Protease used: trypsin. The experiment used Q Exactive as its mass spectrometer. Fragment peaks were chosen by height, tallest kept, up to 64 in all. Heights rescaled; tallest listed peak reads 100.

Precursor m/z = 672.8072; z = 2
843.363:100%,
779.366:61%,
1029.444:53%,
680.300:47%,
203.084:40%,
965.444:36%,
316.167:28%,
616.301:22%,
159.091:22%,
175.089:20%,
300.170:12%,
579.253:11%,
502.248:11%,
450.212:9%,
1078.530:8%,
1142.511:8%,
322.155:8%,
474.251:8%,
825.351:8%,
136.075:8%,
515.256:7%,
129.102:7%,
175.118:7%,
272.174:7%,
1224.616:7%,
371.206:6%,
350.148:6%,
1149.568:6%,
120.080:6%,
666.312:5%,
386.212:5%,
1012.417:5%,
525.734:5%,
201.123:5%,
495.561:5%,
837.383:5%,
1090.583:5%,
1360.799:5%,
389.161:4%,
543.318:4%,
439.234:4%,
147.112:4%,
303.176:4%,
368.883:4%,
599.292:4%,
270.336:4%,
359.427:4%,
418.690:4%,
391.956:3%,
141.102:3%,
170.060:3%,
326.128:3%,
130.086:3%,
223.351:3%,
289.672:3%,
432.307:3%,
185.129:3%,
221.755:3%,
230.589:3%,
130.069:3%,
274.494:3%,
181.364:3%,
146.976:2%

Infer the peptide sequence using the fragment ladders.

In neutral form, the 2+ precursor at m/z 672.8072 has a mass of 1343.600 Da.

y series from the C-terminal end, starting value H2O + H+ (19.018):
y1 175.118: +156.100 = R
y2 303.176: +128.058 = Q
y3 450.212: +147.036 = M(+15.99)
y4 579.253: +129.041 = E
y5 680.300: +101.047 = T
y6 843.363: +163.063 = Y
y7 1029.444: +186.081 = W
Step from the last y ion to MH+: 315.16 = an open gap

We read the b series from the N-terminus, starting from a proton (1.007):
b2 203.084: +202.077 = possibly A + M, or C + V, or D + S, or T + T
b3 316.167: +113.083 = L/I
b4 502.248: +186.081 = W

Partial sequence: {202.077}LWYTEM[+15.9949]QR. L = Leu or Ile.

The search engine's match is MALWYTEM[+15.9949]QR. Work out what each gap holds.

MA weighs 202.078, for the gap of 202.077.
The peptide's calculated mass is 1343.600 Da.

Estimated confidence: 99%
Fragment assignments:
  175.118 y1
  303.176 y2
  450.212 y3
  579.253 y4
  680.300 y5
  843.363 y6
  1029.444 y7
  203.084 b2
  316.167 b3
  502.248 b4
  386.212 y3-CH4SO
  515.256 y4-CH4SO
  616.301 y5-CH4SO
  779.366 y6-CH4SO
  825.351 y6-H2O
  965.444 y7-CH4SO
  1012.417 y7-NH3
  1078.530 y8-CH4SO
  1149.568 y9-CH4SO
  175.089 a2
  474.251 a4
  185.129 int. AL
  272.174 int. LW-CO
  300.170 int. LW
  322.155 int. WY-CO
  350.148 int. WY
  371.206 int. ALW
  136.075 imm Y
  159.091 imm W